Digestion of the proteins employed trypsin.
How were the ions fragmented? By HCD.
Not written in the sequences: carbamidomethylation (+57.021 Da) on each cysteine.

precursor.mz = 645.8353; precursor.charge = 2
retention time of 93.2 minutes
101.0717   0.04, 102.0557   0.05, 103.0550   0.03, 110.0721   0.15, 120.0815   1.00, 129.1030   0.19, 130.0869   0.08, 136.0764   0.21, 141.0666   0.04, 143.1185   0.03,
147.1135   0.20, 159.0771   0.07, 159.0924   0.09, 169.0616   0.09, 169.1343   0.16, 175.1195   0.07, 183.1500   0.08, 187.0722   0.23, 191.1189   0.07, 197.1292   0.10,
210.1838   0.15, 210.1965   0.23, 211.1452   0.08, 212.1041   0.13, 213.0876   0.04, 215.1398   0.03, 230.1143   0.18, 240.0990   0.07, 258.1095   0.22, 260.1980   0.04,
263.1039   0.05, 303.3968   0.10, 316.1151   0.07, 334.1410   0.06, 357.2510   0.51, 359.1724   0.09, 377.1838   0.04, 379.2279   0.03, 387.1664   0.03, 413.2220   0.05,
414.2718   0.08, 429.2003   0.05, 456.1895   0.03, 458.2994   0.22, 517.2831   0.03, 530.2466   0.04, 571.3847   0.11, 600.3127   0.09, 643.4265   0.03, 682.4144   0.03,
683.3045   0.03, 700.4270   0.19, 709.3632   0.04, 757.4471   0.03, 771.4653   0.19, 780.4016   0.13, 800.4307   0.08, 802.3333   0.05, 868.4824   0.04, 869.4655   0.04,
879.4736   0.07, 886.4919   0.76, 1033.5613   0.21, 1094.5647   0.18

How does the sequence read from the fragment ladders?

Converting the precursor at m/z 645.8353 (2+) to neutral mass gives 1289.656 Da.

Stepping through the y ions from the C-terminus, beginning from water plus a proton (19.018):
y1 147.1135: +128.0957 = K
y2 260.1980: +113.0845 = L/I
y3 357.2510: +97.0530 = P
y4 458.2994: +101.0484 = T
y5 571.3847: +113.0853 = L/I
y6 700.4270: +129.0423 = E
y7 771.4653: +71.0383 = A
y8 886.4919: +115.0266 = a mass that would fit D
y9 1033.5613: +147.0694 = F
From: last y ion; to: whole peptide (MH+); difference: 257.10 = a gap (could be A + W, or C(+57.02) + P, or E + Q, in either order)

b series from the N-terminal end, starting value H+ (1.007):
b 187.0722: +186.0649 = a gap (could be W, or A + D, or E + G, in either order)
b 258.1095: +71.0373 = A

These steps get as far as {186.0649}AF{115.0266}AELTPLK, leaving the gaps open. Mass does not tell L from I, so L stands for either.

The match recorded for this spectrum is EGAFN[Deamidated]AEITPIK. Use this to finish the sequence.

186.0649 Da is EG, whose residues add up to 186.064.
115.0266 Da is N[Deamidated], whose residues add up to 115.027.
Its calculated mass is 1289.650 Da, and the precursor gives 1289.656.

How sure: 0.99
What each peak is: 102.0557 -> a1, 120.0815 -> imm. F, 129.1030 -> y1-H2O, 130.0869 -> y1-NH3, 147.1135 -> y1, 159.0771 -> a2, 169.0616 -> b2-H2O, 183.1500 -> PI-CO internal, 187.0722 -> b2, 197.1292 -> IT-H2O internal, 211.1452 -> PI internal, 215.1398 -> IT internal, 230.1143 -> a3, 240.0990 -> b3-H2O, 258.1095 -> b3, 260.1980 -> y2, 263.1039 -> FN[Deamidated] internal, 316.1151 -> N[Deamidated]AE internal, 334.1410 -> AFN[Deamidated] internal, 357.2510 -> y3, 387.1664 -> b4-H2O, 429.2003 -> N[Deamidated]AEI internal, 458.2994 -> y4, 517.2831 -> y9^2, 571.3847 -> y5, 682.4144 -> y6-H2O, 700.4270 -> y6, 771.4653 -> y7, 868.4824 -> y8-H2O, 869.4655 -> y8-NH3, 886.4919 -> y8, 1033.5613 -> y9